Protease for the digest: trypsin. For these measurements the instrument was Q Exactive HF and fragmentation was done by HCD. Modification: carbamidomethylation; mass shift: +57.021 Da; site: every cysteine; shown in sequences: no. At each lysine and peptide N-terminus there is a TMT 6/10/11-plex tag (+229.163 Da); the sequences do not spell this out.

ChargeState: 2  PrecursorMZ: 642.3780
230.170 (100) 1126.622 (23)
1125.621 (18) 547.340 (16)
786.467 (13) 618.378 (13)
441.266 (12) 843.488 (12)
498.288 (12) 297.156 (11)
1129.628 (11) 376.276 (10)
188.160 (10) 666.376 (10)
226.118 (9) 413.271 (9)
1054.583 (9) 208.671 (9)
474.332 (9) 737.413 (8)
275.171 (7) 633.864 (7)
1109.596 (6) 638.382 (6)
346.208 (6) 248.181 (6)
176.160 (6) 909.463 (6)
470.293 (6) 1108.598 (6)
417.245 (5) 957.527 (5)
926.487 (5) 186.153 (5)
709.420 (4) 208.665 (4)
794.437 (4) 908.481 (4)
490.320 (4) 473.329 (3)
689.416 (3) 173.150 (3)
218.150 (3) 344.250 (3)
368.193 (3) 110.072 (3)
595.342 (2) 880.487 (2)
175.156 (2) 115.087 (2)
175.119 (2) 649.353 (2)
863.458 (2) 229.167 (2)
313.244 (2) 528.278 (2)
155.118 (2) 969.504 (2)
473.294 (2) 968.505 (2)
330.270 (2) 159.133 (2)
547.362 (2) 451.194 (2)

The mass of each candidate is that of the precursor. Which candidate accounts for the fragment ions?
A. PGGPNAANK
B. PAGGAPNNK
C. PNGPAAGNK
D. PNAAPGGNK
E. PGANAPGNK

Option: C; peptide: PNGPAAGNK. Matched b and y ion counts: 7 for A, 5 for B, 15 for C, 9 for D and 7 for E.

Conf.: near certain
Fragment ions: 376.28 (y1), 490.32 (y2), 547.34 (y3), 618.38 (y4), 689.42 (y5), 786.47 (y6), 843.49 (y7), 957.53 (y8), 441.27 (b2), 498.29 (b3), 595.34 (b4), 666.38 (b5), 737.41 (b6), 794.44 (b7), 908.48 (b8), 473.29 (y2-NH3), 649.35 (b5-NH3), 413.27 (a2), 470.29 (a3), 638.38 (a5), 709.42 (a6), 880.49 (a8), 633.86 (precursor-NH3++), 226.12 (internal GPA), 297.16 (internal GPAA), 230.17 (tag ion)